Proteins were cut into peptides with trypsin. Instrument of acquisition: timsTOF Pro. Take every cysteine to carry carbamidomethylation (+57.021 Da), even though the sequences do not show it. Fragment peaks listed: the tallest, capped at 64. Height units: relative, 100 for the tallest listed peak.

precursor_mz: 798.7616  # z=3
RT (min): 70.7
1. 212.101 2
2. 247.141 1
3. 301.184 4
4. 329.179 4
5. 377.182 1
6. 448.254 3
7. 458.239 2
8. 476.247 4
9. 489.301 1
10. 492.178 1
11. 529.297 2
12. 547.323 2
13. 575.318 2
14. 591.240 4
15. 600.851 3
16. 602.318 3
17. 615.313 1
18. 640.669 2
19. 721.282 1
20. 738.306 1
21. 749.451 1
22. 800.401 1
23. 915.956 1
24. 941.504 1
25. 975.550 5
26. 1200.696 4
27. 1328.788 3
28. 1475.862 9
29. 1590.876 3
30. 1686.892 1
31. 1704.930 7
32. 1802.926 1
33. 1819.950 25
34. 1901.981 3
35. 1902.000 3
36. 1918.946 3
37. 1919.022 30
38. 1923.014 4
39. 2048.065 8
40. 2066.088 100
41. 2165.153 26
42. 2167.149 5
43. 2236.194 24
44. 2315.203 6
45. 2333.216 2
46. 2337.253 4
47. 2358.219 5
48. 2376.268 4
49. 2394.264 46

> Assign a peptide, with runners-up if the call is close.
GTAVFVDNDFKPKPEFLQTLK
Confidence: 99%

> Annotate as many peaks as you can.
2066.09 is y17, 2394.26 is precursor, 1919.02 is y16, 2165.15 is y18, 1819.95 is y15, 2236.19 is y19, 1475.86 is y12, 2048.07 is y17-H2O, 1704.93 is y14, 975.55 is y8, 1200.70 is y10, 301.18 is a4, 476.25 is b5, 2337.25 is y20, 329.18 is b4, 600.85 is y10++, 1590.88 is y13, 448.25 is a5, 1902.00 is y16-NH3, 1328.79 is y11, 547.32 is a6, 575.32 is b6, 458.24 is b5-H2O, 212.10 is b3-H2O, 489.30 is y4, 1802.93 is y15-NH3, 749.45 is y6, 615.31 is PEFLQ internal, 247.14 is VF internal

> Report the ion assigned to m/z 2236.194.
The peak at m/z 2236.194 comes from y19, that is, the last 19 residues (AVFVDNDFKPKPEFLQTLK), charge 1+.

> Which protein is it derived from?
Thyroxine-binding globulin (A0A8D0ATJ5, Sander lucioperca), residues 142 to 162 (shared; other genes: 1).

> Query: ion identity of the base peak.
The ion y17 accounts for m/z 2066.088: the last 17 residues (FVDNDFKPKPEFLQTLK), charge 1+.

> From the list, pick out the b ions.
b4, b5 and b6.